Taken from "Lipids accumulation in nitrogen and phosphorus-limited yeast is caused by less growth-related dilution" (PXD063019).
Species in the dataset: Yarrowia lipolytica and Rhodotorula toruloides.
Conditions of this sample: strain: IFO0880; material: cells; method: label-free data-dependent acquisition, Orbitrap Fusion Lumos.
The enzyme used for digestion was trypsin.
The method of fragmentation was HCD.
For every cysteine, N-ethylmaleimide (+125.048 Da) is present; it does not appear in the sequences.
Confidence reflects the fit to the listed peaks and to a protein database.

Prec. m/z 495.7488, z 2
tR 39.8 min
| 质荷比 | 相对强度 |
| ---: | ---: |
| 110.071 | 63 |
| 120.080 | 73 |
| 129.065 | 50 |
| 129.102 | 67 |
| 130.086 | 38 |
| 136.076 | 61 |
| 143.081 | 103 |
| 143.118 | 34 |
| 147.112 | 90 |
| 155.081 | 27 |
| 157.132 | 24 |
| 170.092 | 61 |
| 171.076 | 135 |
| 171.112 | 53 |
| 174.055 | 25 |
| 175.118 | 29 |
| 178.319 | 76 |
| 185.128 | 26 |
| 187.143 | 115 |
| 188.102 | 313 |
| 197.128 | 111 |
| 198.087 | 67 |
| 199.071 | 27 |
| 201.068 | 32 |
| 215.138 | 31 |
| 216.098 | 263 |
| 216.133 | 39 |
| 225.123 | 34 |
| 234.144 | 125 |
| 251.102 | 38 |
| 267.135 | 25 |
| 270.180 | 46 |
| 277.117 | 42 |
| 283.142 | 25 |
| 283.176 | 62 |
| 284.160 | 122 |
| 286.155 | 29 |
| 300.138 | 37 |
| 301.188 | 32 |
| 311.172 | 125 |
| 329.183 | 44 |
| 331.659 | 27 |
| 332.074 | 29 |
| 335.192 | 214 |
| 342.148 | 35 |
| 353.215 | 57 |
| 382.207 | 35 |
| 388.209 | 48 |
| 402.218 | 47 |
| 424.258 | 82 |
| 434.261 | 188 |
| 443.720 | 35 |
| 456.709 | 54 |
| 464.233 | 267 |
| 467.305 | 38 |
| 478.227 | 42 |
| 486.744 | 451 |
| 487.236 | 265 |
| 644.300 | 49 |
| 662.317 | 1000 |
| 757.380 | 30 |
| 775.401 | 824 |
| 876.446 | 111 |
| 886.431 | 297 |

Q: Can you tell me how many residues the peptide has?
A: It has 8 residues.

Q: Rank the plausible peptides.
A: NTICVTSK
Match probability: 99%

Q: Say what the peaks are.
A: 147.112 is y1; 234.144 is y2; 335.192 is y3; 434.261 is y4; 662.317 is y5; 331.659 is y5²⁺; 775.401 is y6; 388.209 is y6²⁺; 876.446 is y7; 216.098 is b2; 329.183 is b3; 129.102 is y1-H2O; 130.086 is y1-NH3; 216.133 is y2-H2O; 644.300 is y5-H2O; 198.087 is b2-H2O; 199.071 is b2-NH3; 311.172 is b3-H2O; 188.102 is a2; 301.188 is a3; 486.744 is p-H2O²⁺; 487.236 is p-NH3²⁺; 187.143 is int TI-CO; 197.128 is int TI-H2O; 215.138 is int TI; 342.148 is int IC

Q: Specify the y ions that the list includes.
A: y1, y2, y3, y4, y5, y6 and y7.

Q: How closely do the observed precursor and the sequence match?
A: Error -2.2 ppm vs. calculated m/z 495.7499.

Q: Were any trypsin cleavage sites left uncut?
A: Missed sites: 0.

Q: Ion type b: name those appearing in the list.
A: b2 and b3.